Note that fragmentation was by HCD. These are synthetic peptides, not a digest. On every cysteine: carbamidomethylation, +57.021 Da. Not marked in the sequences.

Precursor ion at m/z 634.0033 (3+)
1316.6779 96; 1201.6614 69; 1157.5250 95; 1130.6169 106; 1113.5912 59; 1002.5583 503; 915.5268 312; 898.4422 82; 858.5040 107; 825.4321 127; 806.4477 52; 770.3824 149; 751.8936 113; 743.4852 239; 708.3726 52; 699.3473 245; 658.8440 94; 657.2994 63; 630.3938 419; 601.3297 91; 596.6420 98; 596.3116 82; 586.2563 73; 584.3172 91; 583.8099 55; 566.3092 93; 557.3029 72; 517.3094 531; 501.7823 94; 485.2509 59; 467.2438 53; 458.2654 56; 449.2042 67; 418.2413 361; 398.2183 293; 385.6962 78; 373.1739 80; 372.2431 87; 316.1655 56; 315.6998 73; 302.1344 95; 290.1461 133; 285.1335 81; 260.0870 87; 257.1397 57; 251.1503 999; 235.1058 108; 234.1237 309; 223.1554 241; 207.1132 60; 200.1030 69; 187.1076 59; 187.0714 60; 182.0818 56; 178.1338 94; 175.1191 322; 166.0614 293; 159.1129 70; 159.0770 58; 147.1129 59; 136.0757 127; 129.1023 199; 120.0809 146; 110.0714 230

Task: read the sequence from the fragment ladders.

The precursor m/z of 634.0033 at charge 3+ translates to a neutral mass of 1898.988 Da.

With water plus a proton (19.018) as the starting point, the y ladder from the C-terminus reads:
y1 175.1191: +156.1013 = R
y2 290.1461: +115.0270 = D
y3 418.2413: +128.0952 = K
y4 517.3094: +99.0681 = V
y5 630.3938: +113.0844 = L/I
y7 858.5040: +228.1102 = maybe D + L/I, or E + V, or M + P; order not shown
y8 915.5268: +57.0228 = G
y9 1002.5583: +87.0315 = S
y10 1130.6169: +128.0586 = Q
y11 1201.6614: +71.0445 = A
y12 1316.6779: +115.0165 = D
The last y ion falls 583.32 short of MH+, which corresponds to a gap (residues unknown)

The b series is read from the N-terminus and starts from a proton (1.007):
b2 251.1503: +250.1430 = maybe H + L/I; order not shown
b3 398.2183: +147.0680 = F
b4 485.2509: +87.0326 = S
b5 584.3172: +99.0663 = V
b6 699.3473: +115.0301 = D
b7 770.3824: +71.0351 = A
b8 898.4422: +128.0598 = Q
b 1157.5250: +259.0828 = maybe C(+57.02) + V, or M + Q; order not shown

From b 1157.5250, y 858.5040 and the neutral mass: 115.03 = D
From b 1157.5250, y 630.3938 and the neutral mass: 113.08 = L/I

Reading, N- to C-terminus: <250.1430>FSVDAQSGDLLVKDR (unresolved stretches are given as masses). L = Leu or Ile.

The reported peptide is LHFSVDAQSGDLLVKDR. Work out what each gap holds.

250.1430: LH, 250.143 by calculation
Peptide mass: 1898.985 Da (calculated).

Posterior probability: 99%
Matched peaks: 110.0714 [imm(H)]; 120.0809 [imm(F)]; 159.0770 [DA-CO internal]; 159.1129 [SV-CO internal]; 175.1191 [y_1+]; 187.0714 [DA internal]; 187.1076 [SV internal]; 200.1030 [AQ internal]; 207.1132 [FS-CO internal]; 223.1554 [a_2+]; 234.1237 [b_4-H2O++]; 235.1058 [FS internal]; 251.1503 [b_2+]; 257.1397 [HF-CO internal]; 260.0870 [SGD internal]; 285.1335 [HF internal]; 290.1461 [y_2+]; 302.1344 [SVD internal]; 315.6998 [y_5++]; 372.2431 [y_6++]; 373.1739 [SVDA internal]; 385.6962 [b_7++]; 398.2183 [b_3+]; 418.2413 [y_3+]; 449.2042 [FSVD internal]; 458.2654 [y_8++]; 467.2438 [b_4-H2O+]; 485.2509 [b_4+]; 501.7823 [y_9++]; 517.3094 [y_4+]; 557.3029 [y_10-NH3++]; 566.3092 [b_5-H2O+]; 584.3172 [b_5+]; 596.3116 [y_16+++]; 596.6420 [y_16+++ M+1]; 601.3297 [y_11++]; 630.3938 [y_5+]; 658.8440 [y_12++]; 699.3473 [b_6+]; 708.3726 [y_13++]; 751.8936 [y_14++]; 770.3824 [b_7+]; 825.4321 [y_15++]; 858.5040 [y_7+]; 898.4422 [b_8+]; 915.5268 [y_8+]; 1002.5583 [y_9+]; 1113.5912 [y_10-NH3+]; 1130.6169 [y_10+]; 1157.5250 [b_11+]; 1201.6614 [y_11+]; 1316.6779 [y_12+]